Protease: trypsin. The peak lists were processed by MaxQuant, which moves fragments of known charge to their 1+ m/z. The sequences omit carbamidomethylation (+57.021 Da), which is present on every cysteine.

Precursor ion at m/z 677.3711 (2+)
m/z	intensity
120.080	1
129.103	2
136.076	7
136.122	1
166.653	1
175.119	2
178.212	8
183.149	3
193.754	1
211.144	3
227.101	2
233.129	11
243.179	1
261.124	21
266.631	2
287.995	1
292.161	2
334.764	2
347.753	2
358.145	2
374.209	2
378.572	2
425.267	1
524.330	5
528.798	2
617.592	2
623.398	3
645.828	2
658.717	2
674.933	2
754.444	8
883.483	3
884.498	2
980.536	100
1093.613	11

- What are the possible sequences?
  * YPLPEMVVIHR, 99%

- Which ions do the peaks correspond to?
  {"immonium Y": 136.08, "y1": 175.12, "int. PL-CO": 183.15, "int. PL": 211.14, "int. PE": 227.10, "a2": 233.13, "b2": 261.12, "int. PEM": 358.15, "b3": 374.21, "y3": 425.27, "y4": 524.33, "y5": 623.40, "y6": 754.44, "y7": 883.48, "y8": 980.54, "y9": 1093.61}

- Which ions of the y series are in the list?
  y1, y3, y4, y5, y6, y7, y8 and y9.

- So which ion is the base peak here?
  m/z 980.536 corresponds to y8, i.e. the last 8 residues (PEMVVIHR), charge 1+.

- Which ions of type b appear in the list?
  b2 and b3.